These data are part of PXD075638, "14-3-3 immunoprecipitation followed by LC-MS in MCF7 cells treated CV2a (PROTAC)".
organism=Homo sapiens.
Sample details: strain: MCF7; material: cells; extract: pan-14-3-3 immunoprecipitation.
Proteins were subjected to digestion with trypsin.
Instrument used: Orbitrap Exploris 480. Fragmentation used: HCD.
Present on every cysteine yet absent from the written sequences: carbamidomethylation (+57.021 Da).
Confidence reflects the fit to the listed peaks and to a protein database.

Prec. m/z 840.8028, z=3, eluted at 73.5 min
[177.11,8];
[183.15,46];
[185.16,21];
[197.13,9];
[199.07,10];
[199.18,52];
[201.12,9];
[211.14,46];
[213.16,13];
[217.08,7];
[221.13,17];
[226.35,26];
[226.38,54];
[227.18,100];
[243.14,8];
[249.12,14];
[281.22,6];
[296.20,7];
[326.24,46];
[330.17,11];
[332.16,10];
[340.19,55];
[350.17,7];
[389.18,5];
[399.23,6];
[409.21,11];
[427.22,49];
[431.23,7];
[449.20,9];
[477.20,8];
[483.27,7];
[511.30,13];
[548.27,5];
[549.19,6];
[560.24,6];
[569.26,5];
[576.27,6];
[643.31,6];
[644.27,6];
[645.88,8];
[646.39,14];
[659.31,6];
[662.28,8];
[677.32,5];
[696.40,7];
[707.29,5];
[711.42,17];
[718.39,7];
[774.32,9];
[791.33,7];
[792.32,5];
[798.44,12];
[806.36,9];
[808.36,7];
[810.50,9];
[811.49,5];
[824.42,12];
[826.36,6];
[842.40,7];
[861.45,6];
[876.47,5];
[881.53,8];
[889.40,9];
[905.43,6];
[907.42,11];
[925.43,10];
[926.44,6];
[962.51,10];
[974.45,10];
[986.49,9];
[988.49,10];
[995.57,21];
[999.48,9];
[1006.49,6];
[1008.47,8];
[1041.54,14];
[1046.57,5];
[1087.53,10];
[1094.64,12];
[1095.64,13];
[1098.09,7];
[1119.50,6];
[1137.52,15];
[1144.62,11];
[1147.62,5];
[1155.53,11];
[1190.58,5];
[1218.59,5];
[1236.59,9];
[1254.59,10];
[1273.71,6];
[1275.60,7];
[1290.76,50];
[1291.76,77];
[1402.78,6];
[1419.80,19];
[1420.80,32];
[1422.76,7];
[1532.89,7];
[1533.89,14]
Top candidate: ILVISADSGMIEPVVN[Deamidated]AVSIHQVK - 0.25
Measured neutral mass: 2519.387 Da
Peak labels: 511.30 -> y4+, 711.42 -> y6+ +SI, 810.50 -> y7+ +V, 881.53 -> y8+ +A, 1095.64 -> y10+ +VN[Deamidated], 1291.76 -> y12+ +PV, 646.39 -> y12++, 1420.80 -> y13+ +E, 1533.89 -> y14+ +I, 962.51 -> y18++, 1041.54 -> y20++ +SA, 1098.09 -> y21++ +I, 1147.62 -> y22++ +V, 227.18 -> b2+ +IL, 326.24 -> b3+ +V, 1273.71 -> y12-H2O+, 1402.78 -> y13-H2O+, 199.18 -> a2+